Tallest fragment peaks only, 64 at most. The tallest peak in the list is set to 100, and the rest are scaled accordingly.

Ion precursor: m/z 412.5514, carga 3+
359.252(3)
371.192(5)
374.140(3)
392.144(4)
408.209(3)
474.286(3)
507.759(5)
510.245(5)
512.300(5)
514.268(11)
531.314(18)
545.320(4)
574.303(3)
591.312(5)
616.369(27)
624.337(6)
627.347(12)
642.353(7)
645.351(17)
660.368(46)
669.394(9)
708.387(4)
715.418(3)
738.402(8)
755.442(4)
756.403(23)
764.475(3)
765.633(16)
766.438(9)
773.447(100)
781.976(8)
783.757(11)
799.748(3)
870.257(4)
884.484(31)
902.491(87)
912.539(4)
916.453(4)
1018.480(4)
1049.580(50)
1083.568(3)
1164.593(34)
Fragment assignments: 531.314 [y4+]; 660.368 [y5+]; 773.447 [y6+]; 902.491 [y7+]; 1049.580 [y8+]; 1164.593 [y9+]; 642.353 [y5-H2O+]; 755.442 [y6-H2O+]; 884.484 [y7-H2O+]; 392.144 [int. DFE]
Candidate sequences:
  ADFELERIDK (prob. 0.70)
  ADFEIERIDK (prob. 0.25)
Neutral mass: 1234.632 Da

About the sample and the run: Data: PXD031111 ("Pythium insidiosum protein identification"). The analysed material came from Pythium sp. PV So7. Digest: trypsin. Mass spectrometer: Bruker Daltonics micrOTOF series.